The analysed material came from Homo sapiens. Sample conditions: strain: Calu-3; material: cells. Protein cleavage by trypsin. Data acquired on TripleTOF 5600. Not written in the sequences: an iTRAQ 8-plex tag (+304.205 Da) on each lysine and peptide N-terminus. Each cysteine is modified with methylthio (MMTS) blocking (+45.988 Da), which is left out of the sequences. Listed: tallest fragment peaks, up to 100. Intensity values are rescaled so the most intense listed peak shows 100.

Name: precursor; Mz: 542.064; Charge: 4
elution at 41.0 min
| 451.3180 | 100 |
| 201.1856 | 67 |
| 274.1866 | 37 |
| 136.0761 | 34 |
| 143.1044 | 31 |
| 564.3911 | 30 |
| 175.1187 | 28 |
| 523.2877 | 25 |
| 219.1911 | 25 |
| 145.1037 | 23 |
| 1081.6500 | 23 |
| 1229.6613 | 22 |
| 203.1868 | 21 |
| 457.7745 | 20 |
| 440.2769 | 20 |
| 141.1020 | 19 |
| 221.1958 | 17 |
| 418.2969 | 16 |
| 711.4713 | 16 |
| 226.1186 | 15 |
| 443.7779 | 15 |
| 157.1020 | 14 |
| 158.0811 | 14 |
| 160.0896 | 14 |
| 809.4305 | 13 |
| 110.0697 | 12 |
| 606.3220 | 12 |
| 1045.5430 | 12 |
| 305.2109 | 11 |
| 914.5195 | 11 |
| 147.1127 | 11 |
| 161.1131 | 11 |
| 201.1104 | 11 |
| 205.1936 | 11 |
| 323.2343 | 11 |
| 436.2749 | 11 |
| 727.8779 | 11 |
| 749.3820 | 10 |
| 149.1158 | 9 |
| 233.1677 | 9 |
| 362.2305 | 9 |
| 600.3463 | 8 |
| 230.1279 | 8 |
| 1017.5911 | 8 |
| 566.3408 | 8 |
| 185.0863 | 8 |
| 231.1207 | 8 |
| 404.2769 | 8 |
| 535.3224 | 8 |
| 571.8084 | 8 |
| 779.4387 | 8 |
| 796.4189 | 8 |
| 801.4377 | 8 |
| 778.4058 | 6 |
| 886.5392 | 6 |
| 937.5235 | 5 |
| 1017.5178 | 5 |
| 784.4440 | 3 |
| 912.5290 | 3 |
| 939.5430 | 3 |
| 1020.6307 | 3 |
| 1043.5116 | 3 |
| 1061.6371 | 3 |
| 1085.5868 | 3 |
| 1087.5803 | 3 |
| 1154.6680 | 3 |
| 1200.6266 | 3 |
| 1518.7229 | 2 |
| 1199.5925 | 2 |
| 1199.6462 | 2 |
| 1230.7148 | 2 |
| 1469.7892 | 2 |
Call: NREPLMPSPQFIK (0.99)
Mods: only the fixed ones | Share of listed intensity explained: 33% | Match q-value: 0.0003 | Species: Homo sapiens | Order not shown by the fragments: N1-P4, P9-Q10
Fragment assignments: 274.1866 (y2-NH3^2+), 305.2109 (whole tag), 451.3180 (y1), 457.7745 (b5^2+), 523.2877 (b6^2+), 564.3911 (y2), 571.8084 (b7^2+), 606.3220 (b8-H2O^2+), 711.4713 (y3), 727.8779 (b10^2+), 801.4377 (b4), 914.5195 (b5), 1045.5430 (b6), 1229.6613 (b8)